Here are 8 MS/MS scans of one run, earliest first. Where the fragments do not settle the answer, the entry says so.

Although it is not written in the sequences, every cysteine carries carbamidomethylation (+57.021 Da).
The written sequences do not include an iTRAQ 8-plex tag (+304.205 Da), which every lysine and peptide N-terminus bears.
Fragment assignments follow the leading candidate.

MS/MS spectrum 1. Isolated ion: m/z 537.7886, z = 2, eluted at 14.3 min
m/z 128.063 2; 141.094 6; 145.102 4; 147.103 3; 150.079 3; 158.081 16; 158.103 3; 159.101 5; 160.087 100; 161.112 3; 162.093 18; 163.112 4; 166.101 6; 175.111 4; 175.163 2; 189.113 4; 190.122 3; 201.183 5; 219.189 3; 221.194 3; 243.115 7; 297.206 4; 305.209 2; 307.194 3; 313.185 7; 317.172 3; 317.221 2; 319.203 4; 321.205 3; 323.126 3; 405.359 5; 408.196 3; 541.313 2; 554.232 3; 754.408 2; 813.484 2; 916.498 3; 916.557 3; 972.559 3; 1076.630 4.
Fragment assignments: nothing assigned
Possible identities: unassigned
Measured neutral mass: 1073.563 Da

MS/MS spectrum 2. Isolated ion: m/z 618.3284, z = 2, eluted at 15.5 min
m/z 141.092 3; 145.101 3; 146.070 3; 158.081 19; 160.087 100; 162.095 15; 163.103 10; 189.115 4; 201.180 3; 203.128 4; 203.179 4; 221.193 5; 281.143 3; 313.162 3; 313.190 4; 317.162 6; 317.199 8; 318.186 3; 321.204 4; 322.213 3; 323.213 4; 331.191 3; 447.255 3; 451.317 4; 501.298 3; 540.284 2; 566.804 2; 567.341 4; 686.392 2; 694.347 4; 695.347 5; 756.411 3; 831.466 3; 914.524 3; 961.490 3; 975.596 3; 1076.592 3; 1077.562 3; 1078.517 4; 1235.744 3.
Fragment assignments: nothing assigned
Possible identities: unknown
Measured neutral mass: 1234.642 Da

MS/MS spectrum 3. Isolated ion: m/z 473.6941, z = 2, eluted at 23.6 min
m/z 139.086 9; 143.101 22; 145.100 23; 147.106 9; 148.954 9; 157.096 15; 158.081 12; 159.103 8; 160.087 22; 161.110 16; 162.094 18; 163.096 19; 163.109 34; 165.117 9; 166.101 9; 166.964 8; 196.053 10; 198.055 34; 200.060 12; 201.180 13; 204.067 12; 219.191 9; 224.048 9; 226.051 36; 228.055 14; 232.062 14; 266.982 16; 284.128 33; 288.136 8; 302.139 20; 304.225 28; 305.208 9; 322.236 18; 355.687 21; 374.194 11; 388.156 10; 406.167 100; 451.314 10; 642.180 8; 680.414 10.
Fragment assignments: nothing assigned
Possible identities: no peptide assigned
Measured neutral mass: 945.374 Da

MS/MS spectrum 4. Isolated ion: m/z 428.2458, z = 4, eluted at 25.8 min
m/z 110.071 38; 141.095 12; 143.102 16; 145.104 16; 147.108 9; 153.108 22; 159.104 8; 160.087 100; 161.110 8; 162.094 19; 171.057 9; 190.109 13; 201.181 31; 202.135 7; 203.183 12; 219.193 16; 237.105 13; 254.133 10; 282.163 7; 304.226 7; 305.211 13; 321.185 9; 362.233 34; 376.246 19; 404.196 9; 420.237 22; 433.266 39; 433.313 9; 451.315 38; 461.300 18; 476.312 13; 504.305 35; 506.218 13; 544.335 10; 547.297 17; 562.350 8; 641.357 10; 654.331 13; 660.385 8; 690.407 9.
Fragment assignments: nothing assigned
Possible identities: not identified
Measured neutral mass: 1708.954 Da

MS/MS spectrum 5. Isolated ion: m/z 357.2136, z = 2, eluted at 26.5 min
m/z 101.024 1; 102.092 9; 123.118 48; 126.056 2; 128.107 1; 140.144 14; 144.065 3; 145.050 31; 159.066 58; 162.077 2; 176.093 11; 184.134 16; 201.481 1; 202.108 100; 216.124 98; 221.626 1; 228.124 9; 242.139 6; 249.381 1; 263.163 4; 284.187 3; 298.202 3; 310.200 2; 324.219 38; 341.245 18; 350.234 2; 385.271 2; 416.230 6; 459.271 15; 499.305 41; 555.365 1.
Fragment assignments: nothing assigned
Possible identities: no peptide assigned
Measured neutral mass: 712.413 Da

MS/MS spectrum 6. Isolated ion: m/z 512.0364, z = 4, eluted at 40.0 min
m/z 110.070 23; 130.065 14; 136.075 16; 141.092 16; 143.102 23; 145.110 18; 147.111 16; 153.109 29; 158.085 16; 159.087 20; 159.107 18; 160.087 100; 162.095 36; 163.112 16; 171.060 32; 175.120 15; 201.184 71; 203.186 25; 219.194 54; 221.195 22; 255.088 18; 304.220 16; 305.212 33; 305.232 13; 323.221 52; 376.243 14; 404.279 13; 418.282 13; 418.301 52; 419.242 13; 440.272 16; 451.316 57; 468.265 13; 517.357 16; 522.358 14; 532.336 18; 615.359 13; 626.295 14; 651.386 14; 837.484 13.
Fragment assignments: nothing assigned
Possible identities: unidentified
Measured neutral mass: 2044.116 Da

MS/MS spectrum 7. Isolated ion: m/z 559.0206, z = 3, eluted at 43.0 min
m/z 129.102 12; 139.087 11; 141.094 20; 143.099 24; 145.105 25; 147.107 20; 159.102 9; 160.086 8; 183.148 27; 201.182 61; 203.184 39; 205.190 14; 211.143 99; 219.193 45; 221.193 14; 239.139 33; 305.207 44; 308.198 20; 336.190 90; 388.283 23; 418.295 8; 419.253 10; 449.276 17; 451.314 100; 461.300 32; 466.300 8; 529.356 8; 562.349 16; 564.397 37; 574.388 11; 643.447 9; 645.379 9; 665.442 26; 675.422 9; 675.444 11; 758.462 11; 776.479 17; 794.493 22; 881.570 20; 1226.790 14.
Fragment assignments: 451.314 is y1+, 564.397 is y2+, 665.442 is y3+, 794.493 is y4+, 881.570 is b3+, 776.479 is y4-H2O+, 305.207 is cleaved tag
Possible identities:
1. KGSETLK | 70%
Measured neutral mass: 1674.040 Da

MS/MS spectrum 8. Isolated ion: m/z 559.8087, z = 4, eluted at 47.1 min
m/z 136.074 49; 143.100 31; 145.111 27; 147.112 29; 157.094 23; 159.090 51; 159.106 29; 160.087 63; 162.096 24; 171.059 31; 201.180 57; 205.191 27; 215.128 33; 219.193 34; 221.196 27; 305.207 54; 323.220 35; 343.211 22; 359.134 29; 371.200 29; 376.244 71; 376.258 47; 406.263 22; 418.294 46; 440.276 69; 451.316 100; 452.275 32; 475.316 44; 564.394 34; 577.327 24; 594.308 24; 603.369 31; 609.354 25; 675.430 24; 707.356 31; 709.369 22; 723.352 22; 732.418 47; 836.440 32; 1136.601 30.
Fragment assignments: nothing assigned
Possible identities: unassigned
Measured neutral mass: 2235.206 Da
Part of the spectrum fits: AVQEIAEQLLLENHPAR [z=4] - 343.211 is y3+, 475.316 is b2+, 594.308 is y5+, 723.352 is y6+, 732.418 is b4+, 836.440 is y7+

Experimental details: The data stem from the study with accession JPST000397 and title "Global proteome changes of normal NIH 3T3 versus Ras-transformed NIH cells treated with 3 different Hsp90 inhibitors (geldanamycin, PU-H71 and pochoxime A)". The sample was obtained from Mus musculus. Sample conditions: material: cultured fibroblast cells; time: 24 h treatment; medium: DMEM with 10% fetal bovine serum; mixed in run: normal NIH-3T3 and Ras-transformed NIH-3T3 cells treated with vehicle (DMSO), geldanamycin, PU-H71 or pochoxime A. The peptides come from proteins digested with trypsin. Instrument: TripleTOF 5600.